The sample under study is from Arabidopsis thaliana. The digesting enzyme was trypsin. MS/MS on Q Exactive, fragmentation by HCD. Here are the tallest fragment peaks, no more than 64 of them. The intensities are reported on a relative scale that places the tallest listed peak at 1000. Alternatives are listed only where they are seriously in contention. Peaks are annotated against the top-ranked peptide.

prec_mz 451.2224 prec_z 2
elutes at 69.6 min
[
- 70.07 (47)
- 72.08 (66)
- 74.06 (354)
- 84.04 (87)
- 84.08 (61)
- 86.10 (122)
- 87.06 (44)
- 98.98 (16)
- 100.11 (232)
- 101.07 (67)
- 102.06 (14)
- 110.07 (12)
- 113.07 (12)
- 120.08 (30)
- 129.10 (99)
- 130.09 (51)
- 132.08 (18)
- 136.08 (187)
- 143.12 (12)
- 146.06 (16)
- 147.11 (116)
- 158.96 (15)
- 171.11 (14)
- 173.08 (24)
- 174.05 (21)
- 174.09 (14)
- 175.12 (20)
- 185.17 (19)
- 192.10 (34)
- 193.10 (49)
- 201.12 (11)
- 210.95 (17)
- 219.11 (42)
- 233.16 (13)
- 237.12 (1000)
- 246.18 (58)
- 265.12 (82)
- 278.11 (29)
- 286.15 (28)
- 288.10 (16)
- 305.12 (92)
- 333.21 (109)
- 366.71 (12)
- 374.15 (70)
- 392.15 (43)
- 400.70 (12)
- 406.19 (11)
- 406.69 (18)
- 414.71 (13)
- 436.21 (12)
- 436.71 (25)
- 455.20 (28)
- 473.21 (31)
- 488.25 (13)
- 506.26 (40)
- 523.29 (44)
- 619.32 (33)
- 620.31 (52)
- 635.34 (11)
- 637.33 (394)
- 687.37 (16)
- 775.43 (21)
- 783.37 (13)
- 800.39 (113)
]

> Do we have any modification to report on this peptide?
No.

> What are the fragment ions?
237.12 a2; 637.33 y5; 74.06 a1; 136.08 Imm-Y; 147.11 y1; 800.39 y6; 129.10 y1-H2O; 265.12 b2; 72.08 Imm-V; 84.08 Imm-K-NH3; 246.18 y2; 620.31 y5-NH3; 130.09 y1-NH3; 523.29 y4; 87.06 Imm-N; 392.15 int(NYN); 506.26 y4-NH3; 278.11 int(YN); 783.37 y6-NH3; 400.70 y6²⁺

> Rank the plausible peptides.
- TYNYNVK	fairly high, 95%

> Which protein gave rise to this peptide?
GW domain-containing protein (AXX17_ATUG01200, A0A178U819), residues 5936 to 5942.

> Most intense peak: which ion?
m/z 237.12 is labelled a2, which refers to the first 2 residues (TY), charge 1+, minus CO.